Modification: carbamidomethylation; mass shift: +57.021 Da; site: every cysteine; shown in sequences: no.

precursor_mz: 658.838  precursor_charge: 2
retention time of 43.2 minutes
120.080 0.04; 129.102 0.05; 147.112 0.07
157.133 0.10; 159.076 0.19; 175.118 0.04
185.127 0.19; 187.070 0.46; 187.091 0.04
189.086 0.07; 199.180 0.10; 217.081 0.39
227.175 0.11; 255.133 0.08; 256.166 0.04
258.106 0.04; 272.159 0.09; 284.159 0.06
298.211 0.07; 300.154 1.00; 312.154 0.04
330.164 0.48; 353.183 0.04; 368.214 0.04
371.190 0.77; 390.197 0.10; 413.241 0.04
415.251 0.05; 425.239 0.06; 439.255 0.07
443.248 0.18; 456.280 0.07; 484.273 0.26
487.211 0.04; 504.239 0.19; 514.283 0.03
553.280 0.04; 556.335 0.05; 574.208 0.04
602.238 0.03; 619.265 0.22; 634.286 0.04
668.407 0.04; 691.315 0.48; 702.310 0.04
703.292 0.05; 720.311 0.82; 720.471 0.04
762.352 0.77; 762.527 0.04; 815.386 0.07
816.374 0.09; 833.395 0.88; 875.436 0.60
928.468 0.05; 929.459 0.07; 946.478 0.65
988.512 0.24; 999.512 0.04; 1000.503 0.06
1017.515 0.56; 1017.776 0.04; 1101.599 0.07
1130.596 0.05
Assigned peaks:
147.112  y1 +K
390.197  y3 +NE
504.239  y4 +N
619.265  y5 +D
720.311  y6 +T
833.395  y7 +L
946.478  y8 +L
1017.515  y9 +A
1130.596  y10 +L
187.070  b2 +DA
300.154  b3 +L
371.190  b4 +A
484.273  b5 +L
129.102  y1-H2O
487.211  y4-NH3
602.238  y5-NH3
703.292  y6-NH3
815.386  y7-H2O
816.374  y7-NH3
928.468  y8-H2O
929.459  y8-NH3
999.512  y9-H2O
353.183  b4-H2O
159.076  a2
272.159  a3
456.280  a5
157.133  int AL-CO
185.127  int AL
189.086  int TD-CO
199.180  int LL-CO
217.081  int TD
227.175  int LL
256.166  int ALA
298.211  int LAL
312.154  int LTD-H2O
330.164  int LTD
443.248  int LLTD
Hits:
#1 DALALLTDNNEK 0.99
Elemental formula: C55H93N15O22 | Monoisotopic mass: 1315.6620 Da | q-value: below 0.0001

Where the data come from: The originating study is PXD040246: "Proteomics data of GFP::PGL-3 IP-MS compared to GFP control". The sample comes from Caenorhabditis elegans. Conditions of this sample: material: embryos; treatment: heat stress (26 °C); extract: GFP-Trap immunoprecipitation. enzyme=trypsin. The measurements used Orbitrap Exploris 480 as the mass spectrometer and HCD for fragmentation.